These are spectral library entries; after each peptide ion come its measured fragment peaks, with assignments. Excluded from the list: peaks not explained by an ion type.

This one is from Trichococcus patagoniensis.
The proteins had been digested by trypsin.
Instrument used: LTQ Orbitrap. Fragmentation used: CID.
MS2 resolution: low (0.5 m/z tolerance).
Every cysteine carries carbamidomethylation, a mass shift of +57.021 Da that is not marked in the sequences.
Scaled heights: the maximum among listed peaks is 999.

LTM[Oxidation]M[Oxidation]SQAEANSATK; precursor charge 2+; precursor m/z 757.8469
591.38/106 = y6|650.91/420 = y12^2+|748.71/999 = prec-H2O^2+|791.34/149 = y8|919.49/82 = y9
1006.49/127 = y10|1109.16/107 = b10|1153.26/320 = y11
Confidence: confident

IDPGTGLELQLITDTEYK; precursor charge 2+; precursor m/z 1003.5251
765.14/24 = b8-H2O|869.27/34 = y7|889.42/999 = y16^2+|896.22/70 = b9|982.31/49 = y8
1110.51/107 = y9|1119.49/53 = b11-H2O|1137.57/30 = b11|1250.47/138 = b12|1351.47/25 = b13
1352.50/41 = y11|1522.51/30 = y13
Confidence: confident